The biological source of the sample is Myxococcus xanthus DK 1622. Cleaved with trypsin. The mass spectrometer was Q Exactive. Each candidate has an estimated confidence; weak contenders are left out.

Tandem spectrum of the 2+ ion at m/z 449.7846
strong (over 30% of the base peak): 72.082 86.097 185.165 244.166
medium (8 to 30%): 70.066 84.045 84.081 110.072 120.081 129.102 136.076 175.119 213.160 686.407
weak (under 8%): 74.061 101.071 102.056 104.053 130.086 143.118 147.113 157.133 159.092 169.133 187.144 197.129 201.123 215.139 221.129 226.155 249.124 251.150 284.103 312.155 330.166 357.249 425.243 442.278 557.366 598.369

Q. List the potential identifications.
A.
1. VIESLLPK, probability 99%

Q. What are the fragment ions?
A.
mz,ion
70.066,Imm-P
72.082,Imm-V
84.045,Imm-E-H2O
84.081,Imm-K-NH3
86.097,Imm-L/I
102.056,Imm-E
129.102,y1-H2O
130.086,y1-NH3
147.113,y1
185.165,a2
201.123,internal SL
213.160,b2
226.155,y2-H2O
244.166,y2
312.155,internal IES-H2O
330.166,internal IES
357.249,y3
557.366,y5
686.407,y6

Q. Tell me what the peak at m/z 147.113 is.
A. The ion y1 gives the peak at m/z 147.113; it corresponds to the last residue (K), charge 1+.

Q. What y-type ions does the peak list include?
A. y1, y2, y3, y5 and y6.